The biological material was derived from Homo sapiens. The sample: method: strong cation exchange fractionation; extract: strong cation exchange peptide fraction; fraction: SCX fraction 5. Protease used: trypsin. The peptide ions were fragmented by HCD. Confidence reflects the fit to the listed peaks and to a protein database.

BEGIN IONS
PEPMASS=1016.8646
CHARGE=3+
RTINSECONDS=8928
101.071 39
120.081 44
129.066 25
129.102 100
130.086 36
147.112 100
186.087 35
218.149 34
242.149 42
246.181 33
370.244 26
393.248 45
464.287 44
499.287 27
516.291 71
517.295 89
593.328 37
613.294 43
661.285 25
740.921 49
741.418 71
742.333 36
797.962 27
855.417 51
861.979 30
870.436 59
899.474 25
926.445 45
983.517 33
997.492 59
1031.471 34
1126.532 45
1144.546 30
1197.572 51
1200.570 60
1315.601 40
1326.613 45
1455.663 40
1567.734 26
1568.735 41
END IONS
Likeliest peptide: KQIELEKADIQLALEEAEAALEHEEAK
Conf.: secure
Modified residues: none; Elemental formula: C132H218N34O48; Protein's organism: Homo sapiens; Observed mass: 3047.572 Da; Stretches of unproven order: K1-I3, L5-E6, K7-A13, H23-E25
Fragment ions:
- immonium Q, 101.071
- b2-H2O 2+, 120.081
- y1-H2O, 129.102
- y1-NH3, 130.086
- y1, 147.112
- y2, 218.149
- int. QI, 242.149
- b3, 370.244
- b4, 499.287
- y5, 613.294
- b13 2+, 740.921
- b6, 741.418
- y6, 742.333
- y7, 855.417
- b15 2+, 861.979
- y8, 926.445
- y9, 997.492
- y10, 1126.532
- y11, 1197.572
- y12, 1326.613
- y13, 1455.663
- y14, 1568.735